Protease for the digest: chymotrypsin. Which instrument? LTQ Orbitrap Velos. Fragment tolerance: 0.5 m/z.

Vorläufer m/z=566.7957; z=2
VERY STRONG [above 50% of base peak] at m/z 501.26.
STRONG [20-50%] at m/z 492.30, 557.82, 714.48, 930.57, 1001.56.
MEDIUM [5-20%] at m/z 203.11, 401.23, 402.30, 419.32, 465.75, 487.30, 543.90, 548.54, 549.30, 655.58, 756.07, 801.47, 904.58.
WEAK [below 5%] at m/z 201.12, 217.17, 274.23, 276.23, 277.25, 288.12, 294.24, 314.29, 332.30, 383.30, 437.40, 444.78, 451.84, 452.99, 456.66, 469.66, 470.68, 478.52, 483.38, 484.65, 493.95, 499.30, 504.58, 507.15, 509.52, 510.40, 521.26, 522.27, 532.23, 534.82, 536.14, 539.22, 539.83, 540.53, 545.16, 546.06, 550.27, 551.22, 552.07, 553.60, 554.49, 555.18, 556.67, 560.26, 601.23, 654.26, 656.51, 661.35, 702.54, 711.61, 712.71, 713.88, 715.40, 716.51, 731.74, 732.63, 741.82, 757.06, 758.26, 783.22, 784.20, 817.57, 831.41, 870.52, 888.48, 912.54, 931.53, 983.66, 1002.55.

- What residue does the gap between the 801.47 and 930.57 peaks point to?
  The gap is 129.10, which matches glutamate (E), residue mass 129.04.

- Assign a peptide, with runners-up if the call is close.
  {"DLSRELSEAL": 0.99}

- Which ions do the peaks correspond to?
  b9++ (501.26); prec-H2O++ (557.82); b8 (930.57); b9 (1001.56); b6 (714.48); b9-H2O++ (492.30); y4 (419.32); b8++ (465.75); b7 (801.47); y8 (904.58); y2 (203.11); b8 isotope (931.53); b9 isotope (1002.55); b6 isotope (715.40)

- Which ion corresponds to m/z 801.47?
  The ion b7 accounts for m/z 801.47: the first 7 residues (DLSRELS), charge 1+.

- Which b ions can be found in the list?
  b6, b7, b8 and b9.

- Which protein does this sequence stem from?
  Galectin-3-binding protein (LGALS3BP, Q08380), residues 134 to 143.

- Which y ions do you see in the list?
  y2, y4 and y8.